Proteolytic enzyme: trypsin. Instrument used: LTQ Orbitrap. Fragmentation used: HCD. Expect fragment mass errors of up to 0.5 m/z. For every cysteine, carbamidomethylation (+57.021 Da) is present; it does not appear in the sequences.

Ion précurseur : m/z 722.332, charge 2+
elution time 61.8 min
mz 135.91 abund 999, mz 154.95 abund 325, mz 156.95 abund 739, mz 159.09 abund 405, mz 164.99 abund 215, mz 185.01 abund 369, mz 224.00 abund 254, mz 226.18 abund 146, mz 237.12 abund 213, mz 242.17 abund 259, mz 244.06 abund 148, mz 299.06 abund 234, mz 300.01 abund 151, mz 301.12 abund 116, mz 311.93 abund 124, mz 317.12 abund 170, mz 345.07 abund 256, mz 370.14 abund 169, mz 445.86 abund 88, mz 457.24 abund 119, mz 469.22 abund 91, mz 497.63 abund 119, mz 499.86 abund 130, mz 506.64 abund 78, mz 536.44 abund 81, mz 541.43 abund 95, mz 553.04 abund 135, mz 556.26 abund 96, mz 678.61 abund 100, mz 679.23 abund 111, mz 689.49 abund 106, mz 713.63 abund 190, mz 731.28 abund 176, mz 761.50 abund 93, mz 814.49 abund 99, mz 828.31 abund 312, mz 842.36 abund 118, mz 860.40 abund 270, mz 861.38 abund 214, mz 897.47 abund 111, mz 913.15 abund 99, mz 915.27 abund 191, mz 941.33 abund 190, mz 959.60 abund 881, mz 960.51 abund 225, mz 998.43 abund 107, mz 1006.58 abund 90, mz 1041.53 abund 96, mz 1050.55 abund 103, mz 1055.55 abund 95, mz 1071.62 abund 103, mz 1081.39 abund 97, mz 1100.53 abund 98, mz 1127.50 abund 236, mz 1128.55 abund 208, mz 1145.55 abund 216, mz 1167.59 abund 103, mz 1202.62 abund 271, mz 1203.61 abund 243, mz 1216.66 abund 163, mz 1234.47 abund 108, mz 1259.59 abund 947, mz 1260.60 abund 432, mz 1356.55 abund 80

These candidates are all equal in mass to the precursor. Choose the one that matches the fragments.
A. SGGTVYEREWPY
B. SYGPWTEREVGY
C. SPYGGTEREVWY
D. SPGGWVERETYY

The peptide is SPGGWVERETYY (D). Ion types: b and y; matched: 2 for A, 2 for B, 4 for C and 16 for D.

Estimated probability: 99%
Annotated peaks: 135.91 -> Imm-Y | 1259.59 -> y10 | 959.60 -> y7 | 156.95 -> a2 | 1260.60 -> y10 iso1 | 159.09 -> Imm-W | 185.01 -> b2 | 1202.62 -> y9 | 860.40 -> y6 | 242.17 -> b3 | 345.07 -> y2 | 224.00 -> b3-18 | 1203.61 -> y9 iso1 | 1127.50 -> y8-18 | 299.06 -> b4 | 960.51 -> y7 iso1 | 1145.55 -> y8 | 1128.55 -> y8-18 iso1 | 713.63 -> precursor-18^2 | 731.28 -> y5 | 457.24 -> a5 | 842.36 -> y6-18 | 998.43 -> b9 | 1081.39 -> b10-18 | 1356.55 -> y11